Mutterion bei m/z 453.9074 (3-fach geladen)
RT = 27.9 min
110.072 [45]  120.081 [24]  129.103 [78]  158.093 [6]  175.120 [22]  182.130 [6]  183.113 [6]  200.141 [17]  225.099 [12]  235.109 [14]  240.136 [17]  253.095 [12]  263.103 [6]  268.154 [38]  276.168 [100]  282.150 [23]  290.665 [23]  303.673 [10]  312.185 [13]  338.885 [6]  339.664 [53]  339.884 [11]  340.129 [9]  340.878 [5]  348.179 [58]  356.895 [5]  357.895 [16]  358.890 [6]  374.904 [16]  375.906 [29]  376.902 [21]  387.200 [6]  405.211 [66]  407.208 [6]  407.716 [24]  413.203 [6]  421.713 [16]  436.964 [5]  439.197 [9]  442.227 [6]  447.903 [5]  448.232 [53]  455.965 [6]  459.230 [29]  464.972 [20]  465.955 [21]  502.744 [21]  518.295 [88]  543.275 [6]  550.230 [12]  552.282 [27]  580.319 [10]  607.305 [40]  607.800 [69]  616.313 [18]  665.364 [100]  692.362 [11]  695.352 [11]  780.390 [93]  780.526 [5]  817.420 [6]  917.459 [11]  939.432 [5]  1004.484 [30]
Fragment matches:
- y1, 175.12
- y2, 276.17
- y3, 405.21
- y4, 518.30
- y5, 665.36
- y6, 780.39
- y7, 917.46
- y7^2, 459.23
- y8, 1004.48
- y8^2, 502.74
- y9^2, 552.28
- y10^2, 616.31
- b5, 580.32
- b5^2, 290.67
- b6, 695.35
- b6^2, 348.18
- b7^2, 421.71
- y1-NH3, 158.09
- y3-H2O, 387.20
- y9-H2O^2, 543.28
- y10-H2O^2, 607.31
- y10-NH3^2, 607.80
- b2-NH3, 240.14
- b5-NH3^2, 282.15
- b6-NH3^2, 339.66
- b7-NH3^2, 413.20
- precursor-H2O^3, 447.90
- precursor-NH3^3, 448.23
- int. SH, 225.10
- int. DF-CO, 235.11
- int. HD, 253.10
- int. DF, 263.10
- int. SHD, 340.13
- int. VSHD, 439.20
- immonium H, 110.07
- immonium F, 120.08
First choice: KQVSHDFLETR - 99%
PTMs: none; Calculated mass: 1358.6943 Da; Error: +4.5 ppm; Explained intensity: 74%; Backbone bonds with an ion: 10 of 10; From protein: F-box only protein 34 (FBXO34, Q9NWN3); Location: 552-562; Measured neutral mass: 1358.700 Da

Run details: Taxonomy: Homo sapiens. Protease: trypsin. Fragmentation technique: HCD.